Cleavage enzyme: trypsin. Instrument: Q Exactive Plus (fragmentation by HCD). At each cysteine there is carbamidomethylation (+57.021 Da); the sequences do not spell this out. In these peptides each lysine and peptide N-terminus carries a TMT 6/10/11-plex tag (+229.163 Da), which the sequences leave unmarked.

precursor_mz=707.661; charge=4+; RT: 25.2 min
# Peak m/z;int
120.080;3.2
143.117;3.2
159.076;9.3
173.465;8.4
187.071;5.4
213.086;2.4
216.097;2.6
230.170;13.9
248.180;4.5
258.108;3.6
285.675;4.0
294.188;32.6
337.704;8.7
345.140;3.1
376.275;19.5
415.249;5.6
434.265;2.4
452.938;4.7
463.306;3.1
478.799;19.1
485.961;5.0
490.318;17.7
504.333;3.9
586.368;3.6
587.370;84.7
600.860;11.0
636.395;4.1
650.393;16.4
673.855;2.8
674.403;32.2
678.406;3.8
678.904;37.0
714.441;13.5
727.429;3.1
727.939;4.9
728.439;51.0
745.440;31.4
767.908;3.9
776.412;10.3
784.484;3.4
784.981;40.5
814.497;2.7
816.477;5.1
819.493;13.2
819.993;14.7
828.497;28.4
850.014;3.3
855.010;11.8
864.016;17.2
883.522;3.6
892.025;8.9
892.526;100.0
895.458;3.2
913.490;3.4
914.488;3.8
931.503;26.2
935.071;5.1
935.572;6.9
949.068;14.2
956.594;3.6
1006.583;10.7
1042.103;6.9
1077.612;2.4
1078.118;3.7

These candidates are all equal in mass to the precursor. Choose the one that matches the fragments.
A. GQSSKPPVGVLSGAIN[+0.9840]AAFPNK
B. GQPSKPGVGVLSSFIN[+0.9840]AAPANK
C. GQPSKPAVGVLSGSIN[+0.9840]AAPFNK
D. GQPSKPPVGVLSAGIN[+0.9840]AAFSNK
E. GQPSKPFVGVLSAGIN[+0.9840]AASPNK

The answer is E. Ion matches (b and y): 5 for A, 5 for B, 5 for C, 5 for D and 24 for E.

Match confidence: 99%
Interpreted peaks: imm(F) (120.080), int(SA) (159.076), int(N[+0.9840]A) (187.071), int(SAG) (216.097), intact tag (230.170), int(N[+0.9840]AA) (258.108), y3-NH3^2 (285.675), y3^2 (294.188), y4^2 (337.704), int(N[+0.9840]AAS) (345.140), y1 (376.275), b2 (415.249), b5^2 (478.799), y2 (490.318), y3 (587.370), b7^2 (600.860), b8^2 (650.393), y4 (674.403), b9^2 (678.904), y5-H2O (727.429), b10^2 (728.439), y5 (745.440), b11^2 (784.981), y6 (816.477), b12-H2O^2 (819.493), b12-H2O^2 iso1 (819.993), b12^2 (828.497), b13-H2O^2 (855.010), b13^2 (864.016), b14-H2O^2 (883.522), b14^2 (892.526), y7-H2O (913.490), y7-H2O iso1 (914.488), y7 (931.503), b15^2 (949.068), b5 (956.594), b16^2 (1006.583), b17^2 (1042.103), b18^2 (1077.612), b18^2 iso1 (1078.118)